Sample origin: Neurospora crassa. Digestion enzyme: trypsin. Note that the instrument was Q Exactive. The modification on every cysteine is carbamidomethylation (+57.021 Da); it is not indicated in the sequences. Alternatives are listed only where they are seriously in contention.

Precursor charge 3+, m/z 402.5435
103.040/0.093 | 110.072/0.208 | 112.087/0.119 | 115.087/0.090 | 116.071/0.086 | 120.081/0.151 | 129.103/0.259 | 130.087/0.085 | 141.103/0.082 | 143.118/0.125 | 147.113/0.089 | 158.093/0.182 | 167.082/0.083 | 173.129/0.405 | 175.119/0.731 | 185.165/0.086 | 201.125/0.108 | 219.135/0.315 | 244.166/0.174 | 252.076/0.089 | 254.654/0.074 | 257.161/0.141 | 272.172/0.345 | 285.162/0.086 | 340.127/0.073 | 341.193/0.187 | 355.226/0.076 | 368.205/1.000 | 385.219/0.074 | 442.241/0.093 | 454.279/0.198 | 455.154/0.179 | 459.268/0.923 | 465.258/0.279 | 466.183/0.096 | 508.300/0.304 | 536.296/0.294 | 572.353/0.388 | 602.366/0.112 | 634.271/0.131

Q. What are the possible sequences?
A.
- RAGT(ph)PALGGGLR: almost certain

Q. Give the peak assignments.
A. y1 (175.12); y5 (459.27); y6 (572.35); b4 (466.18); b6 (634.27); y1-NH3 (158.09); y4-NH3 (385.22); y5-NH3 (442.24); b4-H3PO4 (368.21); b5-H3PO4 (465.26); b6-H3PO4 (536.30); Imm-R-NH3 (112.09)

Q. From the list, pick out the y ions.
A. y1, y5 and y6.

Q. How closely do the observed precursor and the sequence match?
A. The calculated m/z comes out at 402.5432, for an error of +0.7 ppm.